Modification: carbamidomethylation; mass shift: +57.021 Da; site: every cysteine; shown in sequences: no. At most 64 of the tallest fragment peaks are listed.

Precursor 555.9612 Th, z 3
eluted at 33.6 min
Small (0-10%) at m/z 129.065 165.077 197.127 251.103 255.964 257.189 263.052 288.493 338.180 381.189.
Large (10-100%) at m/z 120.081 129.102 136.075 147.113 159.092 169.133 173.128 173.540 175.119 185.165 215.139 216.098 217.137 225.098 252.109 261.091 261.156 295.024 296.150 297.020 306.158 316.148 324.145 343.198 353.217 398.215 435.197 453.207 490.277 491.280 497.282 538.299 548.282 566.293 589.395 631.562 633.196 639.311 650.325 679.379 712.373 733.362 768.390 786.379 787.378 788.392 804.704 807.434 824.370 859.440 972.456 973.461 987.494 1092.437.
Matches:
* HSLDLIQFTNVHNK, probability 99%
Explained intensity: 43%; Backbone bonds with an ion: 11 of 13; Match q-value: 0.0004; Precursor neutral mass: 1664.862 Da; Stretches of unproven order: H1-S2, T9-N10
Peak labels: 120.081 is imm F, 129.102 is y1-H2O, 147.113 is y1, 225.098 is b2, 261.156 is y2, 316.148 is int SLD, 338.180 is b3, 381.189 is y3-NH3, 398.215 is y3, 435.197 is b4-H2O, 453.207 is b4, 497.282 is y4, 538.299 is a5, 548.282 is b5-H2O, 566.293 is b5, 679.379 is b6, 712.373 is y6, 807.434 is b7, 859.440 is y7, 987.494 is y8

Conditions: The digest was prepared with trypsin. MS used: Orbitrap Fusion.